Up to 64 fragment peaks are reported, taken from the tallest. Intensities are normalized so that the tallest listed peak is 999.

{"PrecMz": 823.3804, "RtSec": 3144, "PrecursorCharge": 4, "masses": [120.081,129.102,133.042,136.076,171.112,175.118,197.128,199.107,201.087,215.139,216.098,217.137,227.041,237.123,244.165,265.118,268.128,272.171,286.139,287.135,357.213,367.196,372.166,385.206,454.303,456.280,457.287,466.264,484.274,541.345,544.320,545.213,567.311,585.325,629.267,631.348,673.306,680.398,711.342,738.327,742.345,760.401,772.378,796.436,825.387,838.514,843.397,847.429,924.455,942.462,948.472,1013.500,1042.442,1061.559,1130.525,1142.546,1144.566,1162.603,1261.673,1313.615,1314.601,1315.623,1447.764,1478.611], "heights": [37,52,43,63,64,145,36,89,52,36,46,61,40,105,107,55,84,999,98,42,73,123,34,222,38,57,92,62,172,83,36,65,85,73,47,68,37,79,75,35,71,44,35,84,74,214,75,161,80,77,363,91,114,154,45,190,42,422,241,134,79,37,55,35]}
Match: AYHEQLTVAEITNAC[+57.0215]FEPANQMVKC[+57.0215]D[-18.0106]P[+15.9949]R 25% / AYHEQLTVAEITNAC[+57.0215]FEPANQM[+15.9949]VKC[+57.0215]D[-18.0106]PR 10%
Positional isomers that this scan does not fully resolve.
Peak identities (top candidate): y1+ = 175.118, y4+ = 545.213, y5+ = 673.306, y6+ = 772.378, y11+ = 1313.615, b3+ = 372.166, b5+ = 629.267, b6+ = 742.345, b7+ = 843.397, b8+ = 942.462, b9+ = 1013.500, b10+ = 1142.546, b20++ = 1130.525, y2-NH3++ = 136.076, b7-H2O+ = 825.387, b8-H2O+ = 924.455, immonium F = 120.081, immonium C(cam) = 133.042

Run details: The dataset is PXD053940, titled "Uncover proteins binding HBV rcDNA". Organism: Homo sapiens. Experimental condition: strain: HepG2-NTCP-K7; material: cell extract; time: 5 min; extract: streptavidin bead pull-down, urea elution. For digestion, trypsin was used. Acquisition: HCD on Orbitrap Exploris 480.